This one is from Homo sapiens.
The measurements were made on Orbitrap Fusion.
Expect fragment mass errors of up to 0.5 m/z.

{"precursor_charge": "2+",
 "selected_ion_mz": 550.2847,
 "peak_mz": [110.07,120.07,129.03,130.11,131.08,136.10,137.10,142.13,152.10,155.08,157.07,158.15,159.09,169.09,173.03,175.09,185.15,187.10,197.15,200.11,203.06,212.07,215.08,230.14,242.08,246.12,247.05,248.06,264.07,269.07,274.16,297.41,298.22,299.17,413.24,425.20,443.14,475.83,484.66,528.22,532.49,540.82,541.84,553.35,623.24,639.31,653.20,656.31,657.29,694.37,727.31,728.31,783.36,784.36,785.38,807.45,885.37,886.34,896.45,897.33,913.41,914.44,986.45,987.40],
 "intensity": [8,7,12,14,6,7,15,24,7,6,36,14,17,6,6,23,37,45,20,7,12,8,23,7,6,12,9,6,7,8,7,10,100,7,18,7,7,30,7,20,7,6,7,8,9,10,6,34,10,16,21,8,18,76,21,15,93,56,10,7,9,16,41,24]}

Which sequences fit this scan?
ITTGAQDDLR(+10), probability 99%

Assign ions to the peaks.
298.22 y2, 885.37 y8, 784.36 y7, 886.34 y8 iso1, 187.10 a2, 986.45 y9, 185.15 y1, 656.31 y5, 987.40 y9 iso1, 215.08 b2, 727.31 y6, 785.38 y7 iso1, 528.22 y4, 197.15 b2-H2O, 413.24 y3, 657.29 y5 iso1, 639.31 y5-NH3, 728.31 y6 iso1, 443.14 y8++, 484.66 y9-H2O++

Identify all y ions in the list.
y1, y2, y3, y4, y5, y6, y7, y8 and y9.

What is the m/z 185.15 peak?
m/z 185.15: y1, the last residue (R), charge 1+.